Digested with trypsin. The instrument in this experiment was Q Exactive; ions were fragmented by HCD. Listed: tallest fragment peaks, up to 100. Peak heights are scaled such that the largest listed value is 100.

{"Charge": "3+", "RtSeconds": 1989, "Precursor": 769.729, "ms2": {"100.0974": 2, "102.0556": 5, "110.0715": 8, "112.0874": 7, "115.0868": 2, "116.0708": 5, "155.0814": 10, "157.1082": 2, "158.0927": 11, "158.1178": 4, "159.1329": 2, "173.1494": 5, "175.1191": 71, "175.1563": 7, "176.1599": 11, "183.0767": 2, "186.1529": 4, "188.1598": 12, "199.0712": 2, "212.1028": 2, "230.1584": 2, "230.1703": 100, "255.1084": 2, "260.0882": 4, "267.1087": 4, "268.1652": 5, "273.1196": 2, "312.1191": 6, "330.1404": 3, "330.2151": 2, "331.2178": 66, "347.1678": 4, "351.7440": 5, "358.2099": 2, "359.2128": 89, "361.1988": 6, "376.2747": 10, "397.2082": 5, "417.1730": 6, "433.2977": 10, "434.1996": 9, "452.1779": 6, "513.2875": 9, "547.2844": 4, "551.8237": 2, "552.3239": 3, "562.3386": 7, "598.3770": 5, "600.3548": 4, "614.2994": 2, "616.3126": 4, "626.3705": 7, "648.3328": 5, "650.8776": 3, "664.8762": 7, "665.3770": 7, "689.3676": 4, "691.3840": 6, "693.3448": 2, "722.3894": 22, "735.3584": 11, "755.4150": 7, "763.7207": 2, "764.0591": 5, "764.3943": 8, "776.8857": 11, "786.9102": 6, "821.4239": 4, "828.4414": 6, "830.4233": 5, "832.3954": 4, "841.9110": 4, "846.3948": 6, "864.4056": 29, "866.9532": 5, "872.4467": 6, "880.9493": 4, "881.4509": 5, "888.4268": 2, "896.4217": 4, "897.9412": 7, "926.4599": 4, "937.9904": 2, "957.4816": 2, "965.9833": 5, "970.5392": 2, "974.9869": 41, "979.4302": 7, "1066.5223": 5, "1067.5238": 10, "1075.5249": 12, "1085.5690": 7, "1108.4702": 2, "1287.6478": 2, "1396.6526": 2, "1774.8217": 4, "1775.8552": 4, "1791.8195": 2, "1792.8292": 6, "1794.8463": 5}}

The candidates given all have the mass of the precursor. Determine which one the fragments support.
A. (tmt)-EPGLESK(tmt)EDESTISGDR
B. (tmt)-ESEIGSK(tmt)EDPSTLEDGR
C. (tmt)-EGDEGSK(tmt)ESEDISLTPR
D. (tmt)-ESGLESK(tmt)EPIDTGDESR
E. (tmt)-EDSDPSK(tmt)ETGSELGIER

(tmt)-EPGLESK(tmt)EDESTISGDR, candidate A. Match counts for b and y ions: 23 for A, 5 for B, 3 for C, 3 for D and 3 for E.

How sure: 99%
Labelled peaks:
y1	175.12
y3	347.17
y4	434.20
y5	547.28
y6	648.33
y7	735.36
y8	864.41
y9	979.43
y10	1108.47
y12²⁺	776.89
y14²⁺	897.94
y15²⁺	926.46
y16²⁺	974.99
b1	359.21
b3	513.29
b4	626.37
b5	755.42
b7²⁺	600.35
b8²⁺	664.88
b9²⁺	722.39
b10²⁺	786.91
b11²⁺	830.42
b12²⁺	880.95
y1-H2O	157.11
y1-NH3	158.09
y2-NH3	273.12
y3-NH3	330.14
y4-NH3	417.17
y8-H2O	846.39
y13-H2O²⁺	832.40
y16-H2O²⁺	965.98
b11-H2O²⁺	821.42
b12-NH3²⁺	872.45
a1	331.22
a4	598.38
precursor-H2O³⁺	763.72
precursor-NH3³⁺	764.06
internal PG	155.08
internal SGD	260.09
internal PGL	268.17
internal PGLE	397.21
internal SK(tmt)ED	689.37
E immonium	102.06
R-NH3 immonium	112.09
whole tag	230.17
b8²⁺ isotope	665.38
precursor-NH3³⁺ isotope	764.39
b12²⁺ isotope	881.45